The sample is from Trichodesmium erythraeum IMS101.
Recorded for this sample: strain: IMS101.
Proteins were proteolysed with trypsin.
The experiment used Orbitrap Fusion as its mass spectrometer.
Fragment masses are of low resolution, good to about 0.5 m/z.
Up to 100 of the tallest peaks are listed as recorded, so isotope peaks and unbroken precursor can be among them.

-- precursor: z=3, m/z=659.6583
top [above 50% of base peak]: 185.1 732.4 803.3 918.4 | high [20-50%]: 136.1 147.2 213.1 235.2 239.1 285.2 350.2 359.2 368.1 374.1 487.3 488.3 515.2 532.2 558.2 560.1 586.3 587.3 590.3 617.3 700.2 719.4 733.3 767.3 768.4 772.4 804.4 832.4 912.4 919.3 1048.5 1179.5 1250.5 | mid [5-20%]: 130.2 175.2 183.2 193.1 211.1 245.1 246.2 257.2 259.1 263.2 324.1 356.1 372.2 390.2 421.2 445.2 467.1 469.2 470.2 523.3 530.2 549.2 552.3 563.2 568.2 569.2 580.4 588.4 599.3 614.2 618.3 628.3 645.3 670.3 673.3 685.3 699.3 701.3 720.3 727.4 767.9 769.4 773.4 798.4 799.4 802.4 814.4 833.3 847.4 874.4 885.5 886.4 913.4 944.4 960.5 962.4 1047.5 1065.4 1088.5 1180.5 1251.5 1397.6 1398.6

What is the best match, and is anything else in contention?
LVETHFANFDADEELVK
Confidence: 0.99

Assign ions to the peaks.
185.1 a2; 732.4 y6; 803.3 y7; 918.4 y8; 617.3 y5; 768.4 y13(2+); 1179.5 y10; 590.3 y10(2+); 213.1 b2; 804.4 y7 iso1; 1250.5 y11; 147.2 y1; 912.4 b8; 488.3 y4; 919.3 y8 iso1; 733.3 y6 iso1; 359.2 y3; 1251.5 y11 iso1; 727.4 b6; 246.2 y2; 1397.6 y12; 1398.6 y12 iso1; 618.3 y5 iso1; 1180.5 y10 iso1; 580.4 b5; 798.4 b7; 1065.4 y9; 324.1 b3-H2O; 552.3 a5; 913.4 b8 iso1; 530.2 b9(2+); 599.3 y5-H2O; 699.3 y12(2+) or a6

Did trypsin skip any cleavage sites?
None.